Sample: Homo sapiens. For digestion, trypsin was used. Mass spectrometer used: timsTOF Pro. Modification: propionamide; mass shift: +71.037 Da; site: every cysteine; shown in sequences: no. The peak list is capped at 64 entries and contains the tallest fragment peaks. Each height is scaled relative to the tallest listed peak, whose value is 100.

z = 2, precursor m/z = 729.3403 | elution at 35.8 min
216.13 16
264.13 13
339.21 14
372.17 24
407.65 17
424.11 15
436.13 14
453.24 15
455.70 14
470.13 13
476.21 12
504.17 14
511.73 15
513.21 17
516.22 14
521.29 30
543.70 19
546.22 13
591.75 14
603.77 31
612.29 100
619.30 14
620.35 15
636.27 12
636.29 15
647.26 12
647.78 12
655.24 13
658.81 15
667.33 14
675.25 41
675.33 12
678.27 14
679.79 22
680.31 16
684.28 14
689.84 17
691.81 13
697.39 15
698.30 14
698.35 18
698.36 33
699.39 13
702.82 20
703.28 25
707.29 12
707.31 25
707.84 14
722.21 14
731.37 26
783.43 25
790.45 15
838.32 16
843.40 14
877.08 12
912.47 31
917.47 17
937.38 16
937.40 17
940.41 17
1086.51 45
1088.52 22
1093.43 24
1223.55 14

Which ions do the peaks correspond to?
521.29 is y5, 783.43 is y7 +YV, 912.47 is y8 +E, 1086.51 is y9 +C, 1223.55 is y10 +H, 612.29 is y10 2+, 372.17 is b3 +SFH, 546.22 is b4 +C, 675.25 is b5 +E, 838.32 is b6 +Y, 937.38 is b7 +V, 216.13 is y2-H2O, 1093.43 is b9-H2O, 603.77 is b10-H2O 2+, 647.26 is a5

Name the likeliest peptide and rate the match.
SFHCEYVSSLSK
Est. probability: 0.99

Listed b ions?
b3, b4, b5, b6 and b7.

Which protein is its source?
V-type proton ATPase subunit S1 (ATP6AP1, Q15904), residues 368 to 379.